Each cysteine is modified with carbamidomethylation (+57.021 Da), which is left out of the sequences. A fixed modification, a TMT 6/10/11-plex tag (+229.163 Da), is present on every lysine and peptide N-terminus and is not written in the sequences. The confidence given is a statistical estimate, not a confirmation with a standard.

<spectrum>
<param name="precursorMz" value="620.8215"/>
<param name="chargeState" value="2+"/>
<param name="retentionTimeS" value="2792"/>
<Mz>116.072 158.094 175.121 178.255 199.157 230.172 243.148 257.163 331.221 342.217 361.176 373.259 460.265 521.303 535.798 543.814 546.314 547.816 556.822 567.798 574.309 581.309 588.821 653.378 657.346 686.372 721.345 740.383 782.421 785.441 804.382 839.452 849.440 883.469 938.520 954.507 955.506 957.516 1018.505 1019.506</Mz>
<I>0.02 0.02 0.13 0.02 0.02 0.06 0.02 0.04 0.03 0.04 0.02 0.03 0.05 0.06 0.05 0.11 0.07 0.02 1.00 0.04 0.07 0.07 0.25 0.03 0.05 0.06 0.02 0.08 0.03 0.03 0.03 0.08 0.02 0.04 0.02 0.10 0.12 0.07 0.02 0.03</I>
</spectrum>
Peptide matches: {"TENM[Oxidation]M[Oxidation]VVR": 0.90}
Formula: C47[13C]4H90N13[15N]O17S2 | Monoisotopic mass: 1239.6154 Da | Explained intensity: 27% | Protein match: Peptidase M24 (Dhaf_4587, B8FWU0) | Residues the ladder does not order: none
Interpreted peaks: y1 175.121 | y3 373.259 | b1 331.221 | b2 460.265 | b3 574.309 | b4 721.345 | y1-NH3 158.094 | y2-NH3 257.163 | b4-CH4SO 657.346 | b5-CH4SO 804.382 | a3 546.314 | prec-CH4SO^2+ 588.821 | intact tag 230.172

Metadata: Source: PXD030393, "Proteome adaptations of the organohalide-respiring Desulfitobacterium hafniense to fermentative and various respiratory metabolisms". Derived from Desulfitobacterium hafniense DCB-2. Recorded for this sample: strain: DCB-2; material: cells; extract: OFF-Gel peptide fraction; fraction: 08. Digest: trypsin. Run on Orbitrap Fusion Lumos, fragmented with HCD.